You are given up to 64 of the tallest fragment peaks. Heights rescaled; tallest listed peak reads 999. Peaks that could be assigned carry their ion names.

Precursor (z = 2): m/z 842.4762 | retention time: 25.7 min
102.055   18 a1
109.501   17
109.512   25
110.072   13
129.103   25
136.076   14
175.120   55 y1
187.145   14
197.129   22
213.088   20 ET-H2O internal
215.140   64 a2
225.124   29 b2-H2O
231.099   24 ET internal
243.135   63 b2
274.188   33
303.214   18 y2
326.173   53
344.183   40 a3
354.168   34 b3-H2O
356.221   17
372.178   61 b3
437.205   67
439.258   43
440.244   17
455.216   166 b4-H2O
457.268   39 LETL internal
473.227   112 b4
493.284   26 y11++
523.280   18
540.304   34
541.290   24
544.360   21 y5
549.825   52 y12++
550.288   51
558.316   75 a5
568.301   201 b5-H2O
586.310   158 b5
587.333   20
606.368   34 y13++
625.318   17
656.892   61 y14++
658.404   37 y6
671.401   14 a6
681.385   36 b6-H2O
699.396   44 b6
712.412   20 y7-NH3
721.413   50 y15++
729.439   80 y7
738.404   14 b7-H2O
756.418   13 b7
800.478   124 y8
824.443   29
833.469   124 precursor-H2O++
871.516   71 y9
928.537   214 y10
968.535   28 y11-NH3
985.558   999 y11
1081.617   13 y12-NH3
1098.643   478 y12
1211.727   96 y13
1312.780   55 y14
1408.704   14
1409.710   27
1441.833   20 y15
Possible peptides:
1. ELETLIGGAAANGAIKR (very strong)
Elemental formula: C72H126N22O24
Calculated mass: 1682.9315 Da
Precursor mass error: +3.7 ppm
Explained intensity: 87%
Bonds covered: 13 of 16
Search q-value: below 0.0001
Protein match: H(2)-forming methylenetetrahydromethanopterin dehydrogenase related protein (hmdII, Q6LWJ3)
Species: Methanococcus maripaludis
Precursor neutral mass: 1682.938 Da
Residues whose order the peaks leave open: E1-L2, G13-I15

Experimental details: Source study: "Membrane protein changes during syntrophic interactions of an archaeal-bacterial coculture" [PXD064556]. Species in the dataset: Nitratidesulfovibrio vulgaris str. Hildenborough and Methanococcus maripaludis S2. The protease used was trypsin. Note that the data were acquired on Orbitrap Exploris 480 with HCD fragmentation.